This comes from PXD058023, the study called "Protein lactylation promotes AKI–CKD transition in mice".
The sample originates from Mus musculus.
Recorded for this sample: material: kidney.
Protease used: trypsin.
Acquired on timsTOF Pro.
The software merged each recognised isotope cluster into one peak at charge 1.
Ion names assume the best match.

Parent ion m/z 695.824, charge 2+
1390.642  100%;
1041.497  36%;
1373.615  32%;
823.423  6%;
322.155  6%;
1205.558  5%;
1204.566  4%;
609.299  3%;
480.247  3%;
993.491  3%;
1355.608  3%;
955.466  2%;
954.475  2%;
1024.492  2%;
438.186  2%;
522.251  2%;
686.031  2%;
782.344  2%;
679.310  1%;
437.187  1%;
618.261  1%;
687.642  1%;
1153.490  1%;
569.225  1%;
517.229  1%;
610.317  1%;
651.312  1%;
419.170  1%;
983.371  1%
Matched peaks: a2 322.16; b3-H2O 419.17; b3 437.19; y4 480.25; y5 609.30; b5 782.34; y6 823.42; y7 954.48; y8 1041.50; y9 1204.57; prec 1390.64
Hits:
- WYSMK(hib)ETTMK, 90%
Bond coverage: 6 of 9; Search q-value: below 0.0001; From protein: Fibrinogen gamma chain (Fgg, Q8VCM7); Precursor neutral mass: 1389.633 Da